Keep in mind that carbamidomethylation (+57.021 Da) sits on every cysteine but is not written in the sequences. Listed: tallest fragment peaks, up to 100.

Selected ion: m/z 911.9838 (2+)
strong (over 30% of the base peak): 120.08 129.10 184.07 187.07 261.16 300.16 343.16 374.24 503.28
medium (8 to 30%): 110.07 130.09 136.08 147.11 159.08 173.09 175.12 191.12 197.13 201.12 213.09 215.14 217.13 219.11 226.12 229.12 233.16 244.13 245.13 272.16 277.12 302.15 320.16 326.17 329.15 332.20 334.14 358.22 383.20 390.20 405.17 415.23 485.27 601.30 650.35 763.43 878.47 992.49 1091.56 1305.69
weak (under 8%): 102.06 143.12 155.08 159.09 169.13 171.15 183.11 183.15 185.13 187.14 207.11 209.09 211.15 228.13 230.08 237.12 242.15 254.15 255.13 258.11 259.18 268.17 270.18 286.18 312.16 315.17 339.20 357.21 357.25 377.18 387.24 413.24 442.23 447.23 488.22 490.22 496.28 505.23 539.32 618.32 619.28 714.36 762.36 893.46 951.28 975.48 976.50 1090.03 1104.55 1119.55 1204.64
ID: DAIFATLVNDLFELNK
Probability correct: 99%
Could also be: none
Elemental formula: C84H131N19O26; Calculated monoisotopic mass: 1821.9513 Da; Matched intensity: 67%; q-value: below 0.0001; Protein: guanosine-diphosphatase (NCU03713, Q1K7Y7); Taxon: Neurospora crassa; Order taken from the database: D1-A2
Ion assignments:
* 147.11 = y1
* 261.16 = y2
* 374.24 = y3
* 503.28 = y4
* 650.35 = y5
* 763.43 = y6
* 878.47 = y7
* 992.49 = y8
* 1091.56 = y9
* 1204.64 = y10
* 1305.69 = y11
* 187.07 = b2
* 300.16 = b3
* 447.23 = b4
* 129.10 = y1-H2O
* 130.09 = y1-NH3
* 244.13 = y2-NH3
* 357.21 = y3-NH3
* 485.27 = y4-H2O
* 975.48 = y8-NH3
* 601.30 = b6-H2O
* 159.08 = a2
* 272.16 = a3
* 155.08 = internal AT-H2O
* 173.09 = internal AT
* 185.13 = internal AI
* 187.14 = internal TL-CO
* 191.12 = internal FA-CO
* 197.13 = internal TL-H2O
* 201.12 = internal DL-CO
* 215.14 = internal TL
* 219.11 = internal FA
* 228.13 = internal LN
* 229.12 = internal DL
* 230.08 = internal ND
* 268.17 = internal ATL-H2O
* 277.12 = internal FE
* 286.18 = internal ATL
* 302.15 = internal FAT-H2O
* 320.16 = internal FAT
* 329.15 = internal VND
* 332.20 = internal AIF
* 343.16 = internal NDL
* 390.20 = internal LFE
* 442.23 = internal LVND
* 102.06 = E immonium
* 120.08 = F immonium

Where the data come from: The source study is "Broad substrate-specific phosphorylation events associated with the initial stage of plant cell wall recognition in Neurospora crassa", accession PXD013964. The sample analysed here came from Neurospora crassa. Sample conditions: strain: FGSC 2489; genotype: wild type; medium: Vogel's salts, pre-grown on 2% sucrose; treatment: D-galacturonic acid + L-rhamnose; dose: 1 mM each; time: 2 minute. Proteins were cut into peptides with trypsin. The spectra were recorded on Q Exactive.